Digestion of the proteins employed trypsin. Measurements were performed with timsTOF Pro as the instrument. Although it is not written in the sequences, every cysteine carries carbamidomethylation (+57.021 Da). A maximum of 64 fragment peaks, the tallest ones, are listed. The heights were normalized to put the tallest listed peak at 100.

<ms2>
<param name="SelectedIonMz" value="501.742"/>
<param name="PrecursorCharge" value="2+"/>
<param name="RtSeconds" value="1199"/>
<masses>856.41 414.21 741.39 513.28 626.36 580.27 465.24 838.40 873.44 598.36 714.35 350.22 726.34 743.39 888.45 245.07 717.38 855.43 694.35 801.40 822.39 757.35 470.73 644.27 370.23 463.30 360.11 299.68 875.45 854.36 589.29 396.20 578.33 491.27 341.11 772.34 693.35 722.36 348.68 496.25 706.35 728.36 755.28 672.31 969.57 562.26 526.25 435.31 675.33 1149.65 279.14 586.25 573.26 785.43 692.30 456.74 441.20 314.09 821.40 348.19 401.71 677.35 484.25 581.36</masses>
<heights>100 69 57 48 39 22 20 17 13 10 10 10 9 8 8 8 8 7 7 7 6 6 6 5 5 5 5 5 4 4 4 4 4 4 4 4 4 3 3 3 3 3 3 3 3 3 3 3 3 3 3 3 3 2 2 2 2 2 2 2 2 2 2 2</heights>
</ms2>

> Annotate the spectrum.
* 726.34 = y6
* 414.21 = b3
* 513.28 = b4
* 626.36 = b5
* 741.39 = b6
* 856.41 = b7
* 245.07 = y2-NH3
* 821.40 = y7-H2O
* 822.39 = y7-NH3
* 396.20 = b3-H2O
* 838.40 = b7-H2O
* 598.36 = a5
* 350.22 = internal LHV
* 463.30 = internal LHVI
* 465.24 = internal HVID

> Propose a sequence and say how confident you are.
* YLHVIDDQ, 0.99

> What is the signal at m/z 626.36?
Ion b5 is the peak at m/z 626.36: the first 5 residues (YLHVI), charge 1+.